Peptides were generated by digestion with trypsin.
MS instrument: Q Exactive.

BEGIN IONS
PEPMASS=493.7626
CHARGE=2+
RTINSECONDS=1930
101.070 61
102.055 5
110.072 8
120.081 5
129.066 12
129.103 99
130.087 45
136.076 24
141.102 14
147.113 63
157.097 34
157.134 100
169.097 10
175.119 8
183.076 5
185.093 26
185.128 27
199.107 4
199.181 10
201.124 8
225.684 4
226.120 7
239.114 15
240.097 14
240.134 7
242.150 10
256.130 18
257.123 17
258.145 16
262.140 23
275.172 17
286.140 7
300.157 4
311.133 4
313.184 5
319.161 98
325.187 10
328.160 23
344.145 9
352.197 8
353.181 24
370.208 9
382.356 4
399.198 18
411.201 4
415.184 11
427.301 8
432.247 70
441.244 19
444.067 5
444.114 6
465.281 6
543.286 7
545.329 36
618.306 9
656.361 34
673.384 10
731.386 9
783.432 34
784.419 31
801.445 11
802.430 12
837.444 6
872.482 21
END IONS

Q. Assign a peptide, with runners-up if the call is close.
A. SPAIDDLQK
How sure: 99%

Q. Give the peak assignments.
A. {"y1-H2O": 129.103, "y1": 147.113, "Q immonium": 101.070, "y1-NH3": 130.087, "a2": 157.097, "y7-H2O": 784.419, "b2": 185.093, "y8-H2O²⁺": 441.244, "b3": 256.130, "y2": 275.172, "y2-NH3": 258.145, "y7": 802.430, "internal-AIDD": 415.184, "internal-IDD": 344.145, "y5": 618.306, "y6": 731.386, "internal-AID": 300.157}
Probable co-eluting peptide: LAQQIIGDK [z=2] - b2 185.128, y2 262.140, y3 319.161, y4 432.247, y5 545.329, y6 673.384, y7 801.445, y8 872.482